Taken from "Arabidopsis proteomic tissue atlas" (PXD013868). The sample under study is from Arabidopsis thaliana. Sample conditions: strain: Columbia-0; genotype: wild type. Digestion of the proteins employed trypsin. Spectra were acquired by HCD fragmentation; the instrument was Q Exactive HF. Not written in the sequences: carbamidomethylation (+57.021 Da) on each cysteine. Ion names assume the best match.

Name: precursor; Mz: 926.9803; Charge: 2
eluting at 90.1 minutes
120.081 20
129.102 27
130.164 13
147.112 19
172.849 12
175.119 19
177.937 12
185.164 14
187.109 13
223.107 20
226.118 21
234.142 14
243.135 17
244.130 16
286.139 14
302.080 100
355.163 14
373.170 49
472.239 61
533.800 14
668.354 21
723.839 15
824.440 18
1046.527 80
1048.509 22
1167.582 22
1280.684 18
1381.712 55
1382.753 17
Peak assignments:
* 147.112 = y1 +K
* 234.142 = y2 +S
* 824.440 = y7
* 1167.582 = y10 +DDL
* 1280.684 = y11 +L
* 1381.712 = y12 +T
* 244.130 = b2 +DK
* 373.170 = b3 +E
* 472.239 = b4 +V
* 129.102 = y1-H2O
* 226.118 = b2-H2O
* 355.163 = b3-H2O
* 668.354 = b6-H2O
Likeliest peptide: DKEVTLDDLYSLNLSK
Chance of being right: 99%
Modifications: none
Elemental formula: C81H133N19O30
Theoretical neutral mass: 1851.9466 Da
Matched intensity: 47%
Cleavages seen: 8 of 15